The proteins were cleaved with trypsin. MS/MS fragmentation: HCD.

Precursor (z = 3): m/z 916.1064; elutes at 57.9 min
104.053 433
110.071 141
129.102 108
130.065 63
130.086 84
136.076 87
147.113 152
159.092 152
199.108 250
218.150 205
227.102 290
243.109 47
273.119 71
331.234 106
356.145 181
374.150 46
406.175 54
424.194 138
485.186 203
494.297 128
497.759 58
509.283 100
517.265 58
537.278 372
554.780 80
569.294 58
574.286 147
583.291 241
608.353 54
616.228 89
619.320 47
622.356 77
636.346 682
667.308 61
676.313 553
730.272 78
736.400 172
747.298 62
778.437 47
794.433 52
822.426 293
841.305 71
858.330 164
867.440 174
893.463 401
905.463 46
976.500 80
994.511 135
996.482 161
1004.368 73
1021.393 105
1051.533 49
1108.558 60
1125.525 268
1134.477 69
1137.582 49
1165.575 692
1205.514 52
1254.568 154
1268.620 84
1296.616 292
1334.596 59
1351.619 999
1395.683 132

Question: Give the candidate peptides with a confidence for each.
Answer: NATHLVWATGGGMVPEEEMNQYLAK - confident

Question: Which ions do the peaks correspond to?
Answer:
- 1351.619: y11
- 1165.575: b12
- 636.346: b6
- 676.313: y11 2+
- 104.053: imm(M)
- 893.463: b8
- 537.278: b5
- 822.426: b7
- 1296.616: b13
- 227.102: internal PE
- 1125.525: y9
- 199.108: internal PE-CO
- 583.291: b12 2+
- 218.150: y2
- 485.186: internal PEEE
- 356.145: internal PEE
- 867.440: y7
- 736.400: y6
- 996.482: y8
- 1254.568: y10
- 159.092: imm(W)
- 147.113: y1
- 574.286: b12-H2O 2+
- 110.071: imm(H)
- 424.194: b4
- 994.511: b9
- 1395.683: b14
- 494.297: y4
- 129.102: y1-H2O
- 331.234: y3
- 509.283: a5
- 616.228: internal PEEEM
- 136.076: imm(Y)
- 130.086: y1-NH3
- 1268.620: a13
- 976.500: b9-H2O
- 554.780: b11 2+
- 730.272: internal PEEEMN
- 622.356: y5
- 273.119: internal TGGG
- 667.308: y11-H2O 2+
- 1108.558: b11
- 1334.596: y11-NH3
- 497.759: b9 2+
- 517.265: b10-H2O 2+
- 406.175: internal NQY
- 608.353: a6
- 794.433: a7
- 1051.533: b10
- 1137.582: a12
- 243.109: internal NQ
- 619.320: b6-NH3
- 374.150: internal MNQ

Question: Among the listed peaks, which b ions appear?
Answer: b4, b5, b6, b7, b8, b9, b10, b11, b12, b13 and b14.

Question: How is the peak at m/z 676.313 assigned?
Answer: It is y11 2+ at m/z 676.313: the last 11 residues (PEEEMNQYLAK), charge 2+.

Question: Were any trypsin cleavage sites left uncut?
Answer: Zero.

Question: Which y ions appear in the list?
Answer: y1, y2, y3, y4, y5, y6, y7, y8, y9, y10 and y11.